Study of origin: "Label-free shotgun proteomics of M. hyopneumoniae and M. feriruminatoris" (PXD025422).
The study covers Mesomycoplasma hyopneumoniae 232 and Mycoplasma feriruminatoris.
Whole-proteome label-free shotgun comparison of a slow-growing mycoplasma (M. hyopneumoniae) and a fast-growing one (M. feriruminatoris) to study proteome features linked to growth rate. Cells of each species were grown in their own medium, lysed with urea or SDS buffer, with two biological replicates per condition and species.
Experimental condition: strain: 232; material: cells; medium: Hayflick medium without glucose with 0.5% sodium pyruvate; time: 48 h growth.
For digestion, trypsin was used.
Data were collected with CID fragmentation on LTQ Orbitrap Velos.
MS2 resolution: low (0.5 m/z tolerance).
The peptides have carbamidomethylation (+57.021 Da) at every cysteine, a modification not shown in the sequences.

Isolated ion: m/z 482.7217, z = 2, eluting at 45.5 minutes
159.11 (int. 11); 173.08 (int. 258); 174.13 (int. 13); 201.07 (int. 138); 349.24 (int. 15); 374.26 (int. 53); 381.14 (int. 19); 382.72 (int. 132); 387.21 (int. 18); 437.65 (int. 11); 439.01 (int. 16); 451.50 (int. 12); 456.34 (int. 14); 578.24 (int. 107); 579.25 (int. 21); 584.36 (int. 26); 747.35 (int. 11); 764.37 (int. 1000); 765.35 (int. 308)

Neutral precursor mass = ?
The m/z less the proton mass (1.00728), all multiplied by 2, is 963.429 Da.

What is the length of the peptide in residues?
8 residues.

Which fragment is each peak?
349.24 = y3, 578.24 = y5, 764.37 = y6, 382.72 = y6^2, 201.07 = b2, 387.21 = b3, 173.08 = a2, 159.11 = Imm-W, 579.25 = y5+i, 765.35 = y6+i

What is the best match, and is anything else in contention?
#1 SIWNDSDK (confidence 0.99)